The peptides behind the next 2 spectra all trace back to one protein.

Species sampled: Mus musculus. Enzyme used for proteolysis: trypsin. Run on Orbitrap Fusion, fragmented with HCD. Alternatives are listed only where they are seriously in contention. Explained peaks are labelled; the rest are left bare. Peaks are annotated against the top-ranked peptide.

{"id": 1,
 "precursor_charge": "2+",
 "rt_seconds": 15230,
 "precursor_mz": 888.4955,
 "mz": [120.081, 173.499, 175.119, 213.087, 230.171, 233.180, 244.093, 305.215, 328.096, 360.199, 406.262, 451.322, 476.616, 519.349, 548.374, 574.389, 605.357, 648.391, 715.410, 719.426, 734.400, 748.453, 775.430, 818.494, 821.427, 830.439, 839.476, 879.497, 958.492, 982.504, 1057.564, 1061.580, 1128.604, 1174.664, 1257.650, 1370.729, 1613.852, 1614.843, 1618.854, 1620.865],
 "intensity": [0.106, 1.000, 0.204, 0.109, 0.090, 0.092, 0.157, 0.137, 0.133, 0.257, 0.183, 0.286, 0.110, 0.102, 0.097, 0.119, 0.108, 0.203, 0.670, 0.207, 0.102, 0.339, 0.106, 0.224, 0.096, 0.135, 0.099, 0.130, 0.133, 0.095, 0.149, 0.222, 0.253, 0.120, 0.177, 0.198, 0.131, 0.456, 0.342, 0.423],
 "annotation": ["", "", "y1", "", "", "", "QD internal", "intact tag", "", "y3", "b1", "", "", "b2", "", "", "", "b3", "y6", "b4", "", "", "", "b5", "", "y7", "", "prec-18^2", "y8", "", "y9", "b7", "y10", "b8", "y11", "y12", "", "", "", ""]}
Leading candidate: (+304.21)-TLEAVQDLLEQGR
Reliability: 0.99

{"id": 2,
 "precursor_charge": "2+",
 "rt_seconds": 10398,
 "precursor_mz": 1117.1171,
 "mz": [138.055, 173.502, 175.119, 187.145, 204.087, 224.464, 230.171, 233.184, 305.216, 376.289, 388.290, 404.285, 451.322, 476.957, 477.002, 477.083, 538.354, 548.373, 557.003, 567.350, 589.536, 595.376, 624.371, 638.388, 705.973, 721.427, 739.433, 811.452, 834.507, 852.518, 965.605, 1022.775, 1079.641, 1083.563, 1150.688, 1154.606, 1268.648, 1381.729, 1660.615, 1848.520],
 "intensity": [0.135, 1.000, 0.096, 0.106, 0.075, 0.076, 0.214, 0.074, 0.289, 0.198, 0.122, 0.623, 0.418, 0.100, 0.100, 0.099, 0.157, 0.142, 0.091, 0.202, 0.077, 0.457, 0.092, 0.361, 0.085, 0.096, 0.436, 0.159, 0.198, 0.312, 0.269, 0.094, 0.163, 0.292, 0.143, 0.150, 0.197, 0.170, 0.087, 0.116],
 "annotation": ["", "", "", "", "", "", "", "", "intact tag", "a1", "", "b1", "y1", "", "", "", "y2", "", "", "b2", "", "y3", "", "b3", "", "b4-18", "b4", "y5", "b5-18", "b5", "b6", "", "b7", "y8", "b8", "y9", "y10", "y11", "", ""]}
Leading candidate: (+304.21)-VYATILNAGTNTDGSK(+304.21)
Reliability: 0.99

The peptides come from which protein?
Fatty acid synthase (Fasn, P19096).